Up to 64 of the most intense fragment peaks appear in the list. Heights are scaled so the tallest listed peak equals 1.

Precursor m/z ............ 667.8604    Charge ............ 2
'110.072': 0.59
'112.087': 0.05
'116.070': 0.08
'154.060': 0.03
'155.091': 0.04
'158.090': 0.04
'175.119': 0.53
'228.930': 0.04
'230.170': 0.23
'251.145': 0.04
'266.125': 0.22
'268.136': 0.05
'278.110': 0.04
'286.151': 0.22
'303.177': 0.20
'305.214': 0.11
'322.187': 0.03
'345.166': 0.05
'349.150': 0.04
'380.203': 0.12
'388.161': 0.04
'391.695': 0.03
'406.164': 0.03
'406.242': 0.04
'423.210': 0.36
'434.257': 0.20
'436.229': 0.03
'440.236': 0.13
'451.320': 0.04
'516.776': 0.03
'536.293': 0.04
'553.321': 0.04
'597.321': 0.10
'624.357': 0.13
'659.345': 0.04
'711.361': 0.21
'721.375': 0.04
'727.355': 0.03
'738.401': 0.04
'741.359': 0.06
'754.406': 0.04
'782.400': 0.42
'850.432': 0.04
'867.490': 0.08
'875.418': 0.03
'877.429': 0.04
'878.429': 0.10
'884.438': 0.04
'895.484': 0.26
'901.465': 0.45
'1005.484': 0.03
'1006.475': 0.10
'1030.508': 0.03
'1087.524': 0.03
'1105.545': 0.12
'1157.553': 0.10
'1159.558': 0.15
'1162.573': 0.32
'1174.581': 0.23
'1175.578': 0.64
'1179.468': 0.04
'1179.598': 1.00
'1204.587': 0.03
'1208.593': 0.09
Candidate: (+304.21)-EYNALHQR
Estimated confidence: firm
Alternative assignments: none close
Modified residues: a TMTpro tag on the N-terminus
Molecular formula: C52[13C]7H92N16[15N]2O17
Calculated monoisotopic mass: 1333.7063 Da
Bonds covered: 7 of 7
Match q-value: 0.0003
Residues whose order the peaks leave open: none
Interpreted peaks:
- 175.119: y1 +R
- 303.177: y2 +Q
- 440.236: y3 +H
- 553.321: y4 +L
- 624.357: y5 +A
- 738.401: y6 +N
- 901.465: y7 +Y
- 434.257: b1 +(+304.21)-E
- 597.321: b2 +Y
- 711.361: b3 +N
- 782.400: b4 +A
- 895.484: b5 +L
- 516.776: b6++ +H
- 286.151: y2-NH3
- 423.210: y3-NH3
- 536.293: y4-NH3
- 721.375: y6-NH3
- 884.438: y7-NH3
- 754.406: a4
- 867.490: a5
- 659.345: p-NH3++
- 266.125: int(HQ)
- 322.187: int(ALH)
- 349.150: int(YNA)
- 436.229: int(NALH)
- 110.072: imm(H)
- 112.087: imm(R-NH3)
- 305.214: tag ion

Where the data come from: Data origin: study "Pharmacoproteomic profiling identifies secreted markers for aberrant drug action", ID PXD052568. Species: Homo sapiens. Recorded for this sample: strain: HepaRG. Digestion: trypsin.